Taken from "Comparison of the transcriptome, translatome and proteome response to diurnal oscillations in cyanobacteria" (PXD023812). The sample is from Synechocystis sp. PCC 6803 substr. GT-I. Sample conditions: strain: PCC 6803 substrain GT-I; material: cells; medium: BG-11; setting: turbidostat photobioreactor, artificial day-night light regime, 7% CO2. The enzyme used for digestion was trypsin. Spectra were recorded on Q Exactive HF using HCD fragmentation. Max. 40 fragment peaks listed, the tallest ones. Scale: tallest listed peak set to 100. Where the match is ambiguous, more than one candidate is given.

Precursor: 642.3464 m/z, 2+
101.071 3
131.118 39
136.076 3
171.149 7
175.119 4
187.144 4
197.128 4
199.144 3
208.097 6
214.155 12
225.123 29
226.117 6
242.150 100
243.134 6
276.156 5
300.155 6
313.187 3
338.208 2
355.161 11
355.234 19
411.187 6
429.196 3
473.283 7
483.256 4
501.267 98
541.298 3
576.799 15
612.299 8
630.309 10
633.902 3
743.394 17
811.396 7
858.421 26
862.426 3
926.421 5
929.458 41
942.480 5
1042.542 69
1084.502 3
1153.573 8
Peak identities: 242.150 b2 | 501.267 y4 | 1042.542 y9 | 929.458 y8 | 225.123 b2-NH3 | 858.421 y7 | 355.234 b3 | 743.394 y6 | 576.799 y10-H2O²⁺ | 214.155 a2 | 355.161 int(EPQ) | 630.309 y5 | 1153.573 y10-NH3 | 612.299 y5-H2O | 226.117 int(PQ) | 243.134 int(LE) | 300.155 int(LAD) | 276.156 y2 | 483.256 y4-H2O | 313.187 int(QLA) | 429.196 int(ADLE) | 541.298 b5 | 101.071 Q immonium | 338.208 b3-NH3
What it could be:
  IQLADLEPQEK (99%)
Modifications: none
Molecular formula: C56H94N14O20
Mass error: +1.1 ppm
Intensity explained: 82%
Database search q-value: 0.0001
Source protein: Serine--tRNA ligase (serS, P73201)
Position in protein: 87-97
Measured neutral mass: 1282.678 Da